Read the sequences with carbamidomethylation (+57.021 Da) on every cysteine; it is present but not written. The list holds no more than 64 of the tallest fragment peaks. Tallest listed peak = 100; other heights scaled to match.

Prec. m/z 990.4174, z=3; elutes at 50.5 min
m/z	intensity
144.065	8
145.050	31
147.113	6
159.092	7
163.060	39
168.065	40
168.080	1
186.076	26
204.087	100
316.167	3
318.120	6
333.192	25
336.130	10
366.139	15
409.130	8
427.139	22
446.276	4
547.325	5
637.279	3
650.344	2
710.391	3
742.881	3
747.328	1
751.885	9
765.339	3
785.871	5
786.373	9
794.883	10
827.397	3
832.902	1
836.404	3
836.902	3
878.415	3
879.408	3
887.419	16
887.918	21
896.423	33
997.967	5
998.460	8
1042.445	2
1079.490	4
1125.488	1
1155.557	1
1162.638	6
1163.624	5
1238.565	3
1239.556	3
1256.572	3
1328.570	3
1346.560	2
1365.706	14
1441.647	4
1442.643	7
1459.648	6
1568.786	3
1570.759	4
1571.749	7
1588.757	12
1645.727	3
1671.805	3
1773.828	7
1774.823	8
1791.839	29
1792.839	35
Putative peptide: ECHPIQN(HexNAc2Hex6)YTIWK as its M+2 isotope (highly likely, 90%)
Modifications: an N-glycan of composition HexNAc2Hex6 on N7 | Monoisotopic mass: 2966.2261 Da | Cleavages seen: 9 of 11 | From protein: Cathepsin Z (CTSZ, A0A9L0SA27) | Protein positions: 177-188
What each peak is: {"HexNAc fragment oxonium": 144.065, "y1": 147.113, "immonium W": 159.092, "HexNAc-2H2O oxonium": 168.065, "HexNAc-H2O oxonium": 186.076, "HexNAc oxonium": 204.087, "y2-NH3": 316.167, "y2": 333.192, "HexHexNAc oxonium": 366.139, "b3-H2O": 409.130, "b3": 427.139, "y3": 446.276, "y4": 547.325, "b5": 637.279, "y10^2+": 650.344, "y5": 710.391, "b6-H2O": 747.328, "b6": 765.339, "Y0^2+": 794.883, "Y1^2+": 896.423, "Y2^2+": 997.967, "Y2^2+ M+1": 998.460, "b8": 1042.445, "b9-H2O": 1125.488, "y9": 1162.638, "b10-H2O": 1238.565, "b10-NH3": 1239.556, "b10": 1256.572, "b11": 1442.643, "Y0": 1588.757, "Y1": 1791.839, "Y1 M+1": 1792.839}

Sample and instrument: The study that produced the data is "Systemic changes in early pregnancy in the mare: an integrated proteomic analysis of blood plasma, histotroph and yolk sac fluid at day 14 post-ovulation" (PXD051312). The sample under study is from Equus caballus. Proteolytic enzyme: trypsin. Precursor fragmentation: HCD.